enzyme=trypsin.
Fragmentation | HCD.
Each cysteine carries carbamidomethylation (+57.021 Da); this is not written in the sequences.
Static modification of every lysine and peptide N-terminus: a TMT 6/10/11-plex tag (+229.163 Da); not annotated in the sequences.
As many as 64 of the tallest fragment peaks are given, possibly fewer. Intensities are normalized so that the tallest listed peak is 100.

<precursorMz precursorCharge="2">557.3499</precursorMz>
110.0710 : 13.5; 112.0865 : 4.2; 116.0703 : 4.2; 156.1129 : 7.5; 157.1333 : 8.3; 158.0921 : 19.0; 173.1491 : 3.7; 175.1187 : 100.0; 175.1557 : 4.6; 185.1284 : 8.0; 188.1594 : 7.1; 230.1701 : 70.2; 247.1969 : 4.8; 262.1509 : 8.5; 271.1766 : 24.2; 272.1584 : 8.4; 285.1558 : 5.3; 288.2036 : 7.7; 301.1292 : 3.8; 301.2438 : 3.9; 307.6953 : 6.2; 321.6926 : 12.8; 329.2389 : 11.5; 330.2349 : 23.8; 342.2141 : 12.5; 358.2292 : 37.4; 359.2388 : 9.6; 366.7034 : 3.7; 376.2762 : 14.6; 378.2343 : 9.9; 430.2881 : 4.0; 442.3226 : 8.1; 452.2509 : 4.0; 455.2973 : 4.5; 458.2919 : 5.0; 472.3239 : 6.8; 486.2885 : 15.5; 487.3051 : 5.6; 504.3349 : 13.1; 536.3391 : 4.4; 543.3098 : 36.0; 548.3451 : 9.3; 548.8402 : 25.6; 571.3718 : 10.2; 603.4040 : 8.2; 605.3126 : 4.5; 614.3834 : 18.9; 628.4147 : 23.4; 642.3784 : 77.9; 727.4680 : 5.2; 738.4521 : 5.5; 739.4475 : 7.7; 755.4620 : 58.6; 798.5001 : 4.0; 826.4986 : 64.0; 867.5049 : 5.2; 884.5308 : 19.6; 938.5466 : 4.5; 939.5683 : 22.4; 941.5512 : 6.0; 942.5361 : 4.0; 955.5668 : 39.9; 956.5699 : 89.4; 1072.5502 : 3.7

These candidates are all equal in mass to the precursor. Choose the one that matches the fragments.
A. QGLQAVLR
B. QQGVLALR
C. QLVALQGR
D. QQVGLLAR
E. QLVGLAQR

Answer: B, QQGVLALR.

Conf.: very high
What each peak is: 175.12 [y(1)], 642.38 [b(4)], 230.17 [whole tag], 826.50 [b(6)], 755.46 [b(5)], 358.23 [b(1)], 543.31 [b(3)], 548.84 [p-NH3++], 271.18 [y(2)-NH3], 330.23 [a(1)], 628.41 [y(6)], 158.09 [y(1)-NH3], 614.38 [a(4)], 486.29 [b(2)], 342.21 [y(3)-NH3], 359.24 [y(3)], 548.35 [p-H2O++], 157.13 [LA-CO internal], 185.13 [LA internal], 288.20 [y(2)], 739.45 [y(7)-NH3], 472.32 [y(4)], 285.16 [QGV internal], 727.47 [a(5)], 458.29 [a(2)], 455.30 [y(4)-NH3], 112.09 [Imm-R-NH3], 798.50 [a(6)]